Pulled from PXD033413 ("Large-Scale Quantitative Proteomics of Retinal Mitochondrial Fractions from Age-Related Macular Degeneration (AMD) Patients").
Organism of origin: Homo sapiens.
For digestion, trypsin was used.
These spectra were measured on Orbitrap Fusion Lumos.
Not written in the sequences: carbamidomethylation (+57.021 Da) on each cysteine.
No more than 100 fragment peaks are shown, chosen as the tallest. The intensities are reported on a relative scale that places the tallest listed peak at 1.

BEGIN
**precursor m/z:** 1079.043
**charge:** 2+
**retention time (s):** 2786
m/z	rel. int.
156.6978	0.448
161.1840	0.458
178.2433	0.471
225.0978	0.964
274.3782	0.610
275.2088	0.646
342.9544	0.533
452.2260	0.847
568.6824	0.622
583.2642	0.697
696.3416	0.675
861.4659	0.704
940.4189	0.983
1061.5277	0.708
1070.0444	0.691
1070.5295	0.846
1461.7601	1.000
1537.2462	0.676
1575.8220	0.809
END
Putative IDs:
1. HSNLMLEDLDKSQEEIKK [fairly confident]
PTMs: none
Intensity explained: 60%
Bonds covered: 7 of 17
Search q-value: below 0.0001
Measured neutral mass: 2156.071 Da
Order taken from the database: H1-S2, N3-L4, E7-D8, L9-K11, S12-I16
Fragment assignments:
ion	m/z
y2	275.21
y7	861.47
y12	1461.76
b2	225.10
b4	452.23
b5	583.26
b6	696.34
b8	940.42
p-H2O^2	1070.04
p-NH3^2	1070.53